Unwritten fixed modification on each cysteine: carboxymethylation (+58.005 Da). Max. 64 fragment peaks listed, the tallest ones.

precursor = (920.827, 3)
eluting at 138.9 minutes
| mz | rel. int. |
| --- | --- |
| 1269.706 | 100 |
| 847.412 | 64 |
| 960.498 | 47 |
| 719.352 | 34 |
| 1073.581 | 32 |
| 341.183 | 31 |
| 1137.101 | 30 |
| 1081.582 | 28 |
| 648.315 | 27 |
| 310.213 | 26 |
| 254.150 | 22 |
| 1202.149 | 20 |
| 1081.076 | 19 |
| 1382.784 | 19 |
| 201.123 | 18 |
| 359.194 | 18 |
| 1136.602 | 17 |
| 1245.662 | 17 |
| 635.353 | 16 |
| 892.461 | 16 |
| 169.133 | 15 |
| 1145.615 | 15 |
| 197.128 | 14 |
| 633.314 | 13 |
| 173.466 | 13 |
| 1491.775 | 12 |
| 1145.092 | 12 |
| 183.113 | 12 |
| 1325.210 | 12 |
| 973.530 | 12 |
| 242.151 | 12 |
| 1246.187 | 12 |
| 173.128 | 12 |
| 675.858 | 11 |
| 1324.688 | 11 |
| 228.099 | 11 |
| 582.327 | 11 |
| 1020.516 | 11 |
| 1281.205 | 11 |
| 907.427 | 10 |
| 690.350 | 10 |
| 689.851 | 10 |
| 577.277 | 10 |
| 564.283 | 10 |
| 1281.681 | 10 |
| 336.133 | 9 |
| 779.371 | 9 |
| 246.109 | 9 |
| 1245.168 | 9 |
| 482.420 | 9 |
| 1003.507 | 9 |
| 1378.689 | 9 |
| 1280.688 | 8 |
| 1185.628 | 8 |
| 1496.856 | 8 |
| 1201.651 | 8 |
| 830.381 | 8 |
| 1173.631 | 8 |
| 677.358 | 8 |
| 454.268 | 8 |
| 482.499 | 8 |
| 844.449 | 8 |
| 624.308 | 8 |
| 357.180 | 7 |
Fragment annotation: 336.133 (y2 +CR) | 577.277 (y4 +QL) | 648.315 (y5 +A) | 719.352 (y6 +A) | 847.412 (y7 +Q) | 960.498 (y8 +I) | 1073.581 (y9 +L) | 1269.706 (y11 +PV) | 635.353 (y11^2+) | 1382.784 (y12 +L) | 973.530 (y17^2+) | 1081.076 (y19^2+ +SQ) | 1145.092 (y20^2+ +Q) | 1201.651 (y21^2+ +L) | 1245.168 (y22^2+ +S) | 1280.688 (y23^2+ +A) | 201.123 (b2 +IS) | 359.194 (b4 +AS) | 633.314 (b12^2+) | 1378.689 (b13 +L) | 689.851 (b13^2+) | 1491.775 (b14 +L) | 844.449 (b16^2+ +PV) | 830.381 (y7-NH3) | 1136.602 (y20-NH3^2+) | 183.113 (b2-H2O) | 254.150 (b3-H2O) | 341.183 (b4-H2O) | 454.268 (b5-H2O) | 582.327 (b6-H2O) | 624.308 (b12-H2O^2+) | 173.128 (a2) | 169.133 (int(PV-CO)) | 197.128 (int(PV)) | 228.099 (int(SAS-H2O)) | 242.151 (int(LQ)) | 246.109 (int(SAS)) | 310.213 (int(LPV)) | 690.350 (b13^2+ isotope) | 1081.582 (y19^2+ isotope) | 1137.101 (y20-NH3^2+ isotope) | 1202.149 (y21^2+ isotope) | 1245.662 (y22^2+ isotope)
Leading candidate: ISASLQSQSPEHLLPVLIQAAQLCR
Confidence: almost certain, 99%
Competing matches: none close
Chemical formula: C120H202N34O38S
Monoisotopic mass: 2759.4640 Da
Intensity explained: 80%
Bonds covered: 16 of 24
From protein: Signal recognition particle subunit SRP72 (SRP72, O76094)
Taxon: Homo sapiens
Precursor neutral mass: 2759.459 Da
Order taken from the database: I1-S2, S7-Q8, S9-H12, P15-V16, Q22-L23, C24-R25

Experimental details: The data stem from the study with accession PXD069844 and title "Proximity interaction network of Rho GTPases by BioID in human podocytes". Sampled organism(s): Homo sapiens. For digestion, trypsin was used. Data were collected on Orbitrap Fusion.